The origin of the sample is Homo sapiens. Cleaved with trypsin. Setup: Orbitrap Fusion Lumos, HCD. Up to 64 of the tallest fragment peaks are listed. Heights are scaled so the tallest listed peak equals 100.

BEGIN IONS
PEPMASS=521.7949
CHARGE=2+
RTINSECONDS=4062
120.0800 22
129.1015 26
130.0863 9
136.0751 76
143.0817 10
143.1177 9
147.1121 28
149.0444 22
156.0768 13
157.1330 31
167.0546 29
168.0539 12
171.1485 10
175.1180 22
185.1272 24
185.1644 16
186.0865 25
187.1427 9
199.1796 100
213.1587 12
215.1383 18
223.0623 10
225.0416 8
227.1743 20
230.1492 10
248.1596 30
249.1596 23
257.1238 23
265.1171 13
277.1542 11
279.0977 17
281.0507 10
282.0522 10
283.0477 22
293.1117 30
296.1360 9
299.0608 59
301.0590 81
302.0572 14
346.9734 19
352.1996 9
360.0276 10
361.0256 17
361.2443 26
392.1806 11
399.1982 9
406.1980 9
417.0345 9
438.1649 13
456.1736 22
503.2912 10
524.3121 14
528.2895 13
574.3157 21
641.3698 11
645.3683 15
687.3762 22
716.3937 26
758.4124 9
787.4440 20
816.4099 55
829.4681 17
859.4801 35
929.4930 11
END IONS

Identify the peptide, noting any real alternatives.
LIEYYLTK [99%]

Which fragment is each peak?
147.1121 [y1] | 248.1596 [y2] | 361.2443 [y3] | 816.4099 [y6] | 929.4930 [y7] | 227.1743 [b2] | 129.1015 [y1-H2O] | 130.0863 [y1-NH3] | 230.1492 [y2-H2O] | 199.1796 [a2] | 406.1980 [int. IEY] | 438.1649 [int. EYY-H2O] | 456.1736 [int. EYY] | 136.0751 [imm. Y]